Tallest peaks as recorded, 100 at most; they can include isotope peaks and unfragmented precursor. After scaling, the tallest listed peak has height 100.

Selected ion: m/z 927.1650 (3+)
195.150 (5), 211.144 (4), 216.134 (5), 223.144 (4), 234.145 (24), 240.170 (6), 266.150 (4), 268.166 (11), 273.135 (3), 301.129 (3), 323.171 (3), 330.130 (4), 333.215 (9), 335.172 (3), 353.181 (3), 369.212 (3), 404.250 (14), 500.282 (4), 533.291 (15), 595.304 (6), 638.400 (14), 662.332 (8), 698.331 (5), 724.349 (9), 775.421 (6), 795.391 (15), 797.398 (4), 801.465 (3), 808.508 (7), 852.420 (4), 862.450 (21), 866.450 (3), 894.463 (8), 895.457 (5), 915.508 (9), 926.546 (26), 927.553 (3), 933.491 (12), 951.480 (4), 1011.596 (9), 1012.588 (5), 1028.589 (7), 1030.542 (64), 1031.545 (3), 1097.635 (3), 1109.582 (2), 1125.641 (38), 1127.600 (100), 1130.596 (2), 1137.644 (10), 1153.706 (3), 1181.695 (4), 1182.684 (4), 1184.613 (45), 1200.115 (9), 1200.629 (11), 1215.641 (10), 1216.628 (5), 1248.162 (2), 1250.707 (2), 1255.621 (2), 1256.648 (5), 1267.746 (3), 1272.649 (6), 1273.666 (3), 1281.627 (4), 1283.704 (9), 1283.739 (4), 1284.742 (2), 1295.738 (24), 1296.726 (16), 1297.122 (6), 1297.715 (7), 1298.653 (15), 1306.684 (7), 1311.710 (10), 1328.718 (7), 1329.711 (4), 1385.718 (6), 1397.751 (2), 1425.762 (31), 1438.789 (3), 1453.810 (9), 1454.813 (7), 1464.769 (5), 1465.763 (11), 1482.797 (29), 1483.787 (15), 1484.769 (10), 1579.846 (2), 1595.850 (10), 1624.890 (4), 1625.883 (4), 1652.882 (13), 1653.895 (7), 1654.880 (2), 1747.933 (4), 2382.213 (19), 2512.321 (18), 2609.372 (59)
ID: [Carbamidomethyl]-IPIGTLRPYLNWNGPPASLEEAVSK
Confidence: leaning
Explained peaks:
1127.600,y11
1030.542,y10
2609.372,y24
1184.613,y12
1295.738,b11
234.145,y2
862.450,y8
2382.213,y22-NH3
2512.321,y23
1298.653,y13
533.291,y5
404.250,y4
638.400,internal PIGTLR
1652.882,b14
933.491,y9
268.166,b2
1215.641,b22-NH3++
1595.850,b13
1200.115,y22++
333.215,y3
662.332,y6
1653.895,b14 isotope
808.508,b7
775.421,y7
240.170,a2
595.304,internal PPASLE
216.134,y2-H2O
1464.769,b12-NH3
1256.648,y23++
266.150,internal PPA
1624.890,a14
1625.883,a14 isotope
211.144,internal PI
1281.627,y13-NH3
330.130,internal EEA
1181.695,b10
1153.706,a10
1267.746,a11
301.129,internal NW
369.212,internal PIGT
323.171,internal GPPA
1031.545,y10 isotope
353.181,internal PPAS
273.135,internal NW-CO
1248.162,y23-NH3++
1109.582,y11-H2O

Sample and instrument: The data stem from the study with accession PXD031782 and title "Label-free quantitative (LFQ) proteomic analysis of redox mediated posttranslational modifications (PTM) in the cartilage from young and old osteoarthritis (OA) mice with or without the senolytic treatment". Sample origin: Mus musculus. Experimental condition: strain: C57BL/6; material: knee joint cartilage; health: osteoarthritis (anterior cruciate ligament transection). The digestion used trypsin. Tandem mass spectra were obtained on Q Exactive HF.